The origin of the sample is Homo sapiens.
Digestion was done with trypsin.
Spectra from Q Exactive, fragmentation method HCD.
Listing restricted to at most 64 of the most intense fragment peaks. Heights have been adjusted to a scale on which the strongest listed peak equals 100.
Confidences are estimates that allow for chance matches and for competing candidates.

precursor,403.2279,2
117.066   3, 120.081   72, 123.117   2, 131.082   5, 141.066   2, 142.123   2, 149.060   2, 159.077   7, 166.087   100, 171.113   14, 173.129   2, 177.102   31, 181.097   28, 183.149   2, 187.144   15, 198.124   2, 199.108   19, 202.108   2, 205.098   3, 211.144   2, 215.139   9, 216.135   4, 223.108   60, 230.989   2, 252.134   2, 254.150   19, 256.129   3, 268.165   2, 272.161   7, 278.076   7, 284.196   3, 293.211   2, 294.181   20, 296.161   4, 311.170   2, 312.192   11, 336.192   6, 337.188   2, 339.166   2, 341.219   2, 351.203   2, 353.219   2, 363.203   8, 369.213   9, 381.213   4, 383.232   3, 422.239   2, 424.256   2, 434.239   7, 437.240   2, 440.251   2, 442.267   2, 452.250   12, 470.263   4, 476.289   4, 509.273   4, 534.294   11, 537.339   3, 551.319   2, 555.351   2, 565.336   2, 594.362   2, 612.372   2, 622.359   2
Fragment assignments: {"y1": 166.087, "y2": 223.108, "y3": 336.192, "y4": 437.240, "y5": 534.294, "b2": 159.077, "b3": 272.161, "b4": 369.213, "b5": 470.263, "y2-H2O": 205.098, "b2-H2O": 141.066, "b3-H2O": 254.150, "b4-H2O": 351.203, "b5-H2O": 452.250, "b6-H2O": 565.336, "b7-H2O": 622.359, "a2": 131.082, "a4": 341.219, "a5": 442.267, "int. LG": 171.113, "int. PT-H2O": 181.097, "int. LP-CO": 183.149, "int. TL-CO": 187.144, "int. PT": 199.108, "int. LP": 211.144, "int. TL": 215.139, "int. LPT-H2O": 294.181, "int. LPT": 312.192, "imm(F)": 120.081}
Call: ASLPTLGF
Confidence: 99%
Molecular formula: C38H60N8O11
Precursor error: +3.8 ppm
Organism: Homo sapiens
Order not fixed by the main ion series: A1-S2